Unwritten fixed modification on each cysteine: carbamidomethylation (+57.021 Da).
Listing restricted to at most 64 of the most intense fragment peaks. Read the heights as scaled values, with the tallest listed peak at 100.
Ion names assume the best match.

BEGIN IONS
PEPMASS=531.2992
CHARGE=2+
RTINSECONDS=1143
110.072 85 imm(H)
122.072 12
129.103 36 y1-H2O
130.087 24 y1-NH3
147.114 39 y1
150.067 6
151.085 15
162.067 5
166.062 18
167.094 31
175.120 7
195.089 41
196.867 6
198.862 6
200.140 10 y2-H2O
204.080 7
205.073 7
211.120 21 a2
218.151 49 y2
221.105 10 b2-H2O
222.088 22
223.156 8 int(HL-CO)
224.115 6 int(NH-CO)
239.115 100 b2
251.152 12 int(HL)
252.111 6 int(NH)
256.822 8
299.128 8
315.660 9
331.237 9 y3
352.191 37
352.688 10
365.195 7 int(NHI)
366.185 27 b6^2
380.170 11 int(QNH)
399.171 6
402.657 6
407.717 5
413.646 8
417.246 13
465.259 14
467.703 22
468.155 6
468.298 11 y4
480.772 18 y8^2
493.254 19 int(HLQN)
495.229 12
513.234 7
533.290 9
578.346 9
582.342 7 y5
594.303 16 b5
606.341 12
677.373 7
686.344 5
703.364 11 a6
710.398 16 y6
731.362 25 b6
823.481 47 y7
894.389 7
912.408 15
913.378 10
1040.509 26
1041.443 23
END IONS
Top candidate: THLQNHIAK
ID confidence: near certain
Molecular formula: C46H76N16O13
Theoretical neutral mass: 1060.5778 Da
Matched intensity: 57%
Backbone bonds with an ion: 8 of 8
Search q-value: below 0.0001
Species: Candida albicans
Precursor neutral mass: 1060.584 Da
Order not fixed by the main ion series: none

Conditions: In terms of species, the sample is from Candida albicans. Sample details: material: isolated mitochondria; extract: FASP trypsin digest. The proteins had been digested by trypsin. How were the spectra acquired? On LTQ Orbitrap Elite, using HCD.